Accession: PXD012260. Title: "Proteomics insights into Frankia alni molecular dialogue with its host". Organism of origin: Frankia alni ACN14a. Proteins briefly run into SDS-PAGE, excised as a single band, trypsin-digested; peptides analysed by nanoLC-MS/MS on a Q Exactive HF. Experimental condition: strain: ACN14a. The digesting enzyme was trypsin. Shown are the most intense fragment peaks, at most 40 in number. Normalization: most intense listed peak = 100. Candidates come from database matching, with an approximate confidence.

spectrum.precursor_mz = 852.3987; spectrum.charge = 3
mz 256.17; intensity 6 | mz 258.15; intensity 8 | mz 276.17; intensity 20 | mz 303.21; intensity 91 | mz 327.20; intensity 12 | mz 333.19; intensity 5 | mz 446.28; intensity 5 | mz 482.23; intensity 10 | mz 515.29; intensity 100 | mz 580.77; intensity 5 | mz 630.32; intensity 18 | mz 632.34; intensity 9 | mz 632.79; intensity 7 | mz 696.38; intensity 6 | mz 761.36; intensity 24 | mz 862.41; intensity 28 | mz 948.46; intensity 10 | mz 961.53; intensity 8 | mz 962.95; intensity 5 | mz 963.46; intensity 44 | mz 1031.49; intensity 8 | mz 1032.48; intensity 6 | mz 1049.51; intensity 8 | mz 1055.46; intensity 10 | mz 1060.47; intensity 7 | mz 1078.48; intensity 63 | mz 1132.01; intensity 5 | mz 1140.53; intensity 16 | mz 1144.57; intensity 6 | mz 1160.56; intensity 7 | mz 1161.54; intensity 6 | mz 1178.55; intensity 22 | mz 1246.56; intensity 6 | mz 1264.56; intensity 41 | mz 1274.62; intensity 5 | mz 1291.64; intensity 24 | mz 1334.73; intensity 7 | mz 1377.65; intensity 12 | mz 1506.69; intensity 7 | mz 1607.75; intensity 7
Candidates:
- FKGLGEMNATELWDTTMDPDKR (confidence 99%)
Molecular formula: C110H171N29O37S2
Monoisotopic mass: 2554.1832 Da
Share of listed intensity explained: 91%
Backbone bonds with an ion: 15 of 21
From protein: DNA gyrase subunit B (gyrB, Q0RUP2)
Residues: 591-612
Organism: Frankia alni
Residues the ladder does not order: F1-K2, G5-E6, M7-A9, P19-D20, K21-R22
Ions assigned: y(2) +KR = 303.21; y(4) +PD = 515.29; y(4)^2 = 258.15; y(5) +D = 630.32; y(6) +M = 761.36; y(7) +T = 862.41; y(8) +T = 963.46; y(8)^2 = 482.23; y(9) +D = 1078.48; y(10) +W = 1264.56; y(10)^2 = 632.79; y(11) +L = 1377.65; y(12) +E = 1506.69; y(13) +T = 1607.75; y(18)^2 = 1055.46; y(20)^2 +GL = 1140.53; b(2) +FK = 276.17; b(3) +G = 333.19; b(4) +L = 446.28; b(6) +GE = 632.34; b(9) +MNA = 948.46; b(10) +T = 1049.51; b(11) +E = 1178.55; b(12) +L = 1291.64; y(9)-H2O = 1060.47; y(10)-H2O = 1246.56; y(20)-NH3^2 = 1132.01; b(10)-H2O = 1031.49; b(10)-NH3 = 1032.48; b(11)-H2O^2 = 580.77; b(12)-NH3 = 1274.62